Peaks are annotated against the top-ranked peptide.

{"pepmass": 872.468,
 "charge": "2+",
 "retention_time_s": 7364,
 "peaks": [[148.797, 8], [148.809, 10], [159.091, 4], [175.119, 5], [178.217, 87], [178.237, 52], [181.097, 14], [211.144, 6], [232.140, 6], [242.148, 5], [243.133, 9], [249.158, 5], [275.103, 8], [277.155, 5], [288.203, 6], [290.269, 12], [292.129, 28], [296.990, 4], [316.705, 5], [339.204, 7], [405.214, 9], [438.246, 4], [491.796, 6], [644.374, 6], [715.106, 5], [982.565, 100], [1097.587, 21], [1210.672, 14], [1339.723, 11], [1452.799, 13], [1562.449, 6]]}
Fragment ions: {"y1 +R": 175.119, "y2 +G": 232.140, "y6": 644.374, "y9 +PQL": 982.565, "y9²⁺": 491.796, "y10 +D": 1097.587, "y11 +L": 1210.672, "y12 +E": 1339.723, "y13 +L": 1452.799, "b2 +YQ": 292.129, "b3 +L": 405.214, "b2-NH3": 275.103, "int. QL": 242.148, "int. LE": 243.133, "int. PQL": 339.204}
Peptide candidates: {"YQLELDPQLEALVGR": "99%"}
Mods: none; Chemical formula: C78H126N20O25; Theoretical neutral mass: 1742.9203 Da; Cleavages seen: 8 of 14; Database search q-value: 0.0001

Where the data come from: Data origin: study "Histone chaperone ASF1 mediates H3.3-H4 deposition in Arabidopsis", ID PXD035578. Organism of origin: Arabidopsis thaliana. The study asks whether the Arabidopsis histone chaperone ASF1 works with the HIRA (H3.3) or CAF-1 (H3.1) deposition pathway. Immunoprecipitation-mass spectrometry of tagged ASF1A and ASF1B from inflorescences identified interacting proteins, alongside genetic, chromatin and transcriptomic analyses of asf1 mutants. Conditions of this sample: strain: Col-0; method: IP-MS, 140 min gradient, Orbitrap. Cleavage enzyme: trypsin. Ions fragmented via HCD.